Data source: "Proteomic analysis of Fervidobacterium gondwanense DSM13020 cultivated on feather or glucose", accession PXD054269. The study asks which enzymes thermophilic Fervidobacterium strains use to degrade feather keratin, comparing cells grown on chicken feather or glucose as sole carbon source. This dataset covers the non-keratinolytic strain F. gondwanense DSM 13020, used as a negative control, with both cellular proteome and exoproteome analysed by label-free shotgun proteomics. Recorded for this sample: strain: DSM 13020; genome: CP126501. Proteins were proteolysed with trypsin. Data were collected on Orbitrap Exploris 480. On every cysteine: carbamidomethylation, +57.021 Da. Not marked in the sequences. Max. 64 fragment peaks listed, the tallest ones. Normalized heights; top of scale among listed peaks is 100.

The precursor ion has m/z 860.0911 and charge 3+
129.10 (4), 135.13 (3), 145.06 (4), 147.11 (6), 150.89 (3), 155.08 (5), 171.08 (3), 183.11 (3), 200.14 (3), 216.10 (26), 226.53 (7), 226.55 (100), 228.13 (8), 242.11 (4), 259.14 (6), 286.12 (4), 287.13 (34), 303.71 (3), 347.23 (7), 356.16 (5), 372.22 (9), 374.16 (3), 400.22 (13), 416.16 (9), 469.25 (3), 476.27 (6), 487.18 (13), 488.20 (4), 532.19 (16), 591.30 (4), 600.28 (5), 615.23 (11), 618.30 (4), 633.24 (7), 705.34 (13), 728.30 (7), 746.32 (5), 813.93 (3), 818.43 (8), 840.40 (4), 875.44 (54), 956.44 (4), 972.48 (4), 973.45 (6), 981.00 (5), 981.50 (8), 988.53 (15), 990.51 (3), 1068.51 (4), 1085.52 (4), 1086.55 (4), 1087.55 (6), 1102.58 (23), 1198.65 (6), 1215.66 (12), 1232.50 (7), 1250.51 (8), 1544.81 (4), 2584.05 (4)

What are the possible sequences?
SGAAISMPGMMDTILNLGLNDETVK
Est. probability: 99%

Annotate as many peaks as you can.
y8 (875.44), b4 (287.13), b3 (216.10), y10 (1102.58), internal-PGMMD (532.19), y9 (988.53), b5 (400.22), y6 (705.34), y11 (1215.66), a5 (372.22), y7 (818.43), y18(2+) isotope (981.50), internal-LN (228.13), b13 (1250.51), b13-H2O (1232.50), internal-PGMMDT (633.24), y3 (347.23), y4 (476.27), a4 (259.14), y1 (147.11), y11-NH3 (1198.65), internal-PG (155.08), b7-H2O (600.28), y18(2+) (981.00), y14 (1544.81), b2 (145.06), y5 (591.30), internal-MPG (286.12), y1-H2O (129.10), y18-NH3(2+) (972.48), b7 (618.30), b6-H2O (469.25), internal-LN-CO (200.14)

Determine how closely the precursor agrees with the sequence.
The calculated m/z is 860.0902, so the error is +1.0 ppm.